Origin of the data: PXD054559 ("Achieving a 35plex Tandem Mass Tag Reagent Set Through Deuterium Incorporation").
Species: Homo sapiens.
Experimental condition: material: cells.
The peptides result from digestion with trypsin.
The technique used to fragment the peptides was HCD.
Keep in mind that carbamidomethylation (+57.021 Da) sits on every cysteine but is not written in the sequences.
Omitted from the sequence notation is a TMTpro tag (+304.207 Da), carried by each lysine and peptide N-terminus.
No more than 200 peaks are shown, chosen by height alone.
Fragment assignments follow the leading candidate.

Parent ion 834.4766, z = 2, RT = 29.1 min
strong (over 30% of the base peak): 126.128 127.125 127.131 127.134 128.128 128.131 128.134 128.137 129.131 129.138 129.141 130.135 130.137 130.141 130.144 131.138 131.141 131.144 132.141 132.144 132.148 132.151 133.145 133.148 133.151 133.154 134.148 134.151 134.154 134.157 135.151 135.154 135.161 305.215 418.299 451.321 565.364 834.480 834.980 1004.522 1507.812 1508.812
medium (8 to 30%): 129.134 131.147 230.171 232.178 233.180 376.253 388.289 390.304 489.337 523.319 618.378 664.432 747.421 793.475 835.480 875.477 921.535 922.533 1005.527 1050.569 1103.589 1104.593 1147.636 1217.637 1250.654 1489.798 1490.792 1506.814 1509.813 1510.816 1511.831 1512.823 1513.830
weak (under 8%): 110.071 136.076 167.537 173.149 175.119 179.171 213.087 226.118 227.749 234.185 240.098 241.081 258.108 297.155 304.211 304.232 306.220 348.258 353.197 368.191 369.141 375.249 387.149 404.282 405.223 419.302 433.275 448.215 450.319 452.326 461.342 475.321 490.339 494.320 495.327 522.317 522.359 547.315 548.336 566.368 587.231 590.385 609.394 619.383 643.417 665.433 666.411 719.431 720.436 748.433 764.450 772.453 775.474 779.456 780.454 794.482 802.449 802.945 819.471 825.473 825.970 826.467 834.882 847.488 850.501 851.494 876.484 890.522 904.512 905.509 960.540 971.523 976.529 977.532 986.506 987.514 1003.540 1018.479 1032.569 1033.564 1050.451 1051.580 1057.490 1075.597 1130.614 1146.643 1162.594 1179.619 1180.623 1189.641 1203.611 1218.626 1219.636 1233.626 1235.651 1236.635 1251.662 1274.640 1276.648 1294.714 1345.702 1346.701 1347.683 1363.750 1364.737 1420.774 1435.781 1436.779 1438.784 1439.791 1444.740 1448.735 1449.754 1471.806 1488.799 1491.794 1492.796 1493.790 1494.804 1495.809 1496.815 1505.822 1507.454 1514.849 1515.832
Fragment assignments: 451.321 y1; 565.364 y2; 664.432 y3; 793.475 y4; 921.535 y5; 1050.569 y6; 1179.619 y7; 1250.654 y8; 418.299 b1; 489.337 b2; 618.378 b3; 747.421 b4; 875.477 b5; 1004.522 b6; 1103.589 b7; 1217.637 b8; 548.336 y2-NH3; 904.512 y5-NH3; 1032.569 y6-H2O; 1162.594 y7-NH3; 1233.626 y8-NH3; 986.506 b6-H2O; 390.304 a1; 461.342 a2; 590.385 a3; 719.431 a4; 847.488 a5; 976.529 a6; 1075.597 a7; 1189.641 a8; 825.473 precursor-H2O(2+); 825.970 precursor-NH3(2+); 834.480 precursor(2+); 240.098 internal EQ-H2O; 258.108 internal EQ; 369.141 internal EEQ-H2O; 387.149 internal EEQ; 305.215 tag ion; 126.128 tag reporter; 127.125 tag reporter; 127.131 tag reporter; 127.134 tag reporter; 128.128 tag reporter; 128.131 tag reporter; 128.134 tag reporter; 128.137 tag reporter; 129.131 tag reporter; 129.134 tag reporter; 129.138 tag reporter; 129.141 tag reporter; 130.135 tag reporter; 130.137 tag reporter; 130.141 tag reporter; 130.144 tag reporter; 131.138 tag reporter; 131.141 tag reporter; 131.144 tag reporter; 131.147 tag reporter; 132.141 tag reporter; 132.144 tag reporter; 132.148 tag reporter; 132.151 tag reporter; 133.145 tag reporter; 133.148 tag reporter; 133.151 tag reporter; 133.154 tag reporter; 134.148 tag reporter; 134.151 tag reporter; 134.154 tag reporter; 134.157 tag reporter; 135.151 tag reporter; 135.154 tag reporter; 135.161 tag reporter; 306.220 tag ion isotope; 419.302 b1 isotope; 452.326 y1 isotope; 490.339 b2 isotope; 566.368 y2 isotope; 619.383 b3 isotope; 665.433 y3 isotope; 720.436 a4 isotope; 794.482 y4 isotope; 826.467 precursor-NH3(2+) isotope; 834.980 precursor(2+) isotope; 835.480 precursor(2+) 2nd isotope; 876.484 b5 isotope; 905.509 y5-NH3 isotope; 922.533 y5 isotope; 977.532 a6 isotope; 987.514 b6-H2O isotope; 1005.527 b6 isotope; 1033.564 y6-H2O isotope; 1051.580 y6 isotope; 1104.593 b7 isotope; 1180.623 y7 isotope; 1251.662 y8 isotope
Best hit: LAEEQEVNK
How sure: 99%
Molecular formula: C60[13C]14H124N14[15N]4O24 | Calculated mass: 1666.9387 Da | Bonds covered: 8 of 8 | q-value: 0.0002 | Neutral mass: 1666.939 Da | Stretches of unproven order: none